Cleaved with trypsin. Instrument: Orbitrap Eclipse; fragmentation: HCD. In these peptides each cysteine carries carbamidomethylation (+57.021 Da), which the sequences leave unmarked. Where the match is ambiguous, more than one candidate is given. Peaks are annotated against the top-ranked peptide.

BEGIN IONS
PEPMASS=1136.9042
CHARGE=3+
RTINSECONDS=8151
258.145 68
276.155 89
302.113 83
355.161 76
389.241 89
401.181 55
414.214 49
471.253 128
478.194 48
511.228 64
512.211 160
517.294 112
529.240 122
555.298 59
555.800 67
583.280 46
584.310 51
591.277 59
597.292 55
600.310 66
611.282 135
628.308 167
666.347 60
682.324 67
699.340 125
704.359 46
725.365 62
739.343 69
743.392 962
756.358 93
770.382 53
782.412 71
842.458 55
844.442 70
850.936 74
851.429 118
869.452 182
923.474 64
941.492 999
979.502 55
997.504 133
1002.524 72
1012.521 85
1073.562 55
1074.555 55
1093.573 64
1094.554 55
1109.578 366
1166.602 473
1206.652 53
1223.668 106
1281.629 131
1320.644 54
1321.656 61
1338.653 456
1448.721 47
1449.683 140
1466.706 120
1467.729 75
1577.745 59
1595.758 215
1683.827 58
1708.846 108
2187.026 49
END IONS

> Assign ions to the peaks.
276.155 -> y2, 389.241 -> y3, 517.294 -> y4, 743.392 -> y6, 844.442 -> y7, 941.492 -> y8, 471.253 -> y8²⁺, 1012.521 -> y9, 1109.578 -> y10, 555.298 -> y10²⁺, 1166.602 -> y11, 1281.629 -> y12, 1338.653 -> y13, 1466.706 -> y14, 1595.758 -> y15, 1708.846 -> y16, 414.214 -> b3, 529.240 -> b4, 628.308 -> b5, 699.340 -> b6, 756.358 -> b7, 869.452 -> b8, 997.504 -> b9, 1223.668 -> b11, 258.145 -> y2-H2O, 923.474 -> y8-H2O, 1320.644 -> y13-H2O, 1448.721 -> y14-H2O, 1449.683 -> y14-NH3, 1577.745 -> y15-H2O, 511.228 -> b4-H2O, 512.211 -> b4-NH3, 611.282 -> b5-NH3, 682.324 -> b6-NH3, 739.343 -> b7-NH3, 851.429 -> b8-H2O, 979.502 -> b9-H2O, 1093.573 -> b10-NH3, 1206.652 -> b11-NH3, 1321.656 -> b12-NH3, 1683.827 -> b15-NH3, 600.310 -> a5, 302.113 -> int WD, 355.161 -> int PEQ, 401.181 -> int VWD, 478.194 -> int DTNF, 666.347 -> int PTPEQL, 555.800 -> y10²⁺ 13C

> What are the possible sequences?
QVWDVAGLQLLDTNFLEQGDGPAPTPEQLEK - 0.99

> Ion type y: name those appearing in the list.
y2, y3, y4, y6, y7, y8, y9, y10, y11, y12, y13, y14, y15 and y16.

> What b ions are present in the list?
b3, b4, b5, b6, b7, b8, b9 and b11.